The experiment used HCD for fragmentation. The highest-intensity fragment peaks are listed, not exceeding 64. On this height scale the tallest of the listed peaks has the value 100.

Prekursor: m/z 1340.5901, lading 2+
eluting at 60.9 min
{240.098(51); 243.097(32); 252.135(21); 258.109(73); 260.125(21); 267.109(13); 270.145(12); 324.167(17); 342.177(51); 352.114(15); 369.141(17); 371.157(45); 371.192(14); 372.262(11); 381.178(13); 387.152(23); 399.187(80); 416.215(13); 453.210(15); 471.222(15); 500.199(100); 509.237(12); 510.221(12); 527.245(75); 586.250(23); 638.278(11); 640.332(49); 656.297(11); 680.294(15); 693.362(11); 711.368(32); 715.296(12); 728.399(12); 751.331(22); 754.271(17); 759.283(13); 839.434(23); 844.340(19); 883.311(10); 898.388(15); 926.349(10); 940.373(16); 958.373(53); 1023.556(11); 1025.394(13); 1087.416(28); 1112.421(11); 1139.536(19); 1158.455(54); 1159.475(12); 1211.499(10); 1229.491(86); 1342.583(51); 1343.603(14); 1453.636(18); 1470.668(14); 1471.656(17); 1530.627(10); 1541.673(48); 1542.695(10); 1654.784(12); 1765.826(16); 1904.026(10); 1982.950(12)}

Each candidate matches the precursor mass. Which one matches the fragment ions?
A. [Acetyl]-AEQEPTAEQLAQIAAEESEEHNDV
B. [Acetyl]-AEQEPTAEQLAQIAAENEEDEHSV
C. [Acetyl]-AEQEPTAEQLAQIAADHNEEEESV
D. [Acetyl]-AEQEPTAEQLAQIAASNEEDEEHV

B, which is [Acetyl]-AEQEPTAEQLAQIAAENEEDEHSV. Match counts for b and y ions: 12 for A, 17 for B, 11 for C and 11 for D.

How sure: 0.90
Interpreted peaks:
m/z 240.098: internal EQ-18
m/z 243.097: b(2)
m/z 252.135: internal PTA-18
m/z 258.109: internal EQ
m/z 267.109: internal EH
m/z 270.145: internal PTA
m/z 324.167: y(3)-18
m/z 342.177: y(3)
m/z 369.141: internal EQE-18
m/z 371.157: b(3)
m/z 371.192: internal EQL
m/z 387.152: internal EQE
m/z 399.187: internal EPTA
m/z 453.210: y(4)-18
m/z 471.222: y(4)
m/z 500.199: b(4)
m/z 527.245: internal PTAEQ
m/z 586.250: y(5)
m/z 640.332: internal PTAEQL
m/z 680.294: b(6)-18
m/z 715.296: y(6)
m/z 751.331: b(7)-18
m/z 844.340: y(7)
m/z 898.388: b(8)
m/z 940.373: y(8)-18
m/z 958.373: y(8)
m/z 1087.416: y(9)
m/z 1139.536: b(10)
m/z 1158.455: y(10)
m/z 1211.499: y(11)-18
m/z 1229.491: y(11)
m/z 1342.583: y(12)
m/z 1541.673: y(14)
m/z 1654.784: y(15)